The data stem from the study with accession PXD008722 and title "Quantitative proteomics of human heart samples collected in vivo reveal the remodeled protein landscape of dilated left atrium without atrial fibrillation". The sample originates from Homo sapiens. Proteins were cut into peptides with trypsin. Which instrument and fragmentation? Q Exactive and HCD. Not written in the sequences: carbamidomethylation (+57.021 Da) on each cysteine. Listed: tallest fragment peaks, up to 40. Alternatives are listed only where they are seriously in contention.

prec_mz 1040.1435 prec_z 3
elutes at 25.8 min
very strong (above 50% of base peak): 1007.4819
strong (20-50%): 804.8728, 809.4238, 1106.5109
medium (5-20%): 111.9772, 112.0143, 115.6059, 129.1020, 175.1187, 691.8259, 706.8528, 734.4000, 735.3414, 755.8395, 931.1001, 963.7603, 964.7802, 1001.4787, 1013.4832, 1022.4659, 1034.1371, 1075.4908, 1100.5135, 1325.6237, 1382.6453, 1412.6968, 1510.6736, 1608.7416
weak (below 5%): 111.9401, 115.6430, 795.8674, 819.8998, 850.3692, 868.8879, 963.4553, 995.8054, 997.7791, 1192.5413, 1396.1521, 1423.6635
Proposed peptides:
- KTPEGRAS(+79.97)PAPGSGHPEGPGAHLDMNSLDR 80%
- anything else 20%
Precursor neutral mass: 3117.409 Da
Annotation: {"175.1187": "y1", "691.8259": "y13(2+)", "706.8528": "b15-98(2+)", "735.3414": "y6", "755.8395": "b15(2+)", "804.8728": "y15(2+)", "809.4238": "b8-98", "819.8998": "b17-98(2+)", "850.3692": "y7", "868.8879": "b17(2+)", "963.4553": "y8", "963.7603": "y28(3+)", "1007.4819": "precursor-98(3+)", "1022.4659": "y20(2+)", "1034.1371": "precursor-18(3+)", "1075.4908": "b10", "1100.5135": "y9", "1106.5109": "y22(2+)", "1192.5413": "b24(2+)", "1325.6237": "y12", "1382.6453": "y13", "1396.1521": "y28-98(2+)", "1412.6968": "b15-98", "1423.6635": "b29-98(2+)", "1510.6736": "b15", "1608.7416": "y15"}